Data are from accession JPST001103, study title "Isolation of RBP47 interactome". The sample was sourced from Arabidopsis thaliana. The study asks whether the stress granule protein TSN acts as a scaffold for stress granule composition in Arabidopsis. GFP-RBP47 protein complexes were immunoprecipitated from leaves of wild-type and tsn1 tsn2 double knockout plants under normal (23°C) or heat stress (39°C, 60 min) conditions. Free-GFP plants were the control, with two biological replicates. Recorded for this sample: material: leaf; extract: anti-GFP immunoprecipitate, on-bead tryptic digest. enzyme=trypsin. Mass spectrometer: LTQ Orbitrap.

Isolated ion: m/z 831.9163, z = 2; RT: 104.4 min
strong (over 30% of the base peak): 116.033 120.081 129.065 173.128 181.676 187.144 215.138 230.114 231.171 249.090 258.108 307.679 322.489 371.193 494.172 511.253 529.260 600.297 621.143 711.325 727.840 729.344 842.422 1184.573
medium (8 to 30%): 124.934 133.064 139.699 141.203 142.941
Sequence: AGELSAAEIDNLM[Oxidation]TIV
Confidence: 99%
Could also be: nothing close
Calculated monoisotopic mass: 1661.8182 Da
Intensity explained: 61%
Backbone bonds with an ion: 9 of 15
Observed mass: 1661.818 Da
Termini: one end was not made by the enzyme
Order not fixed by the main ion series: A1-G2, S5-A6, D10-L12, M13-T14, I15-V16
Peak labels:
b2	129.065
internal-TI-CO	187.144
internal-TI	215.138
a3	230.114
y2	231.171
internal-M[Oxidation]T	249.090
b3	258.108
b4	371.193
b6-H2O	511.253
b6	529.260
b7	600.297
b8-H2O	711.325
b8	729.344
b9	842.422
b12	1184.573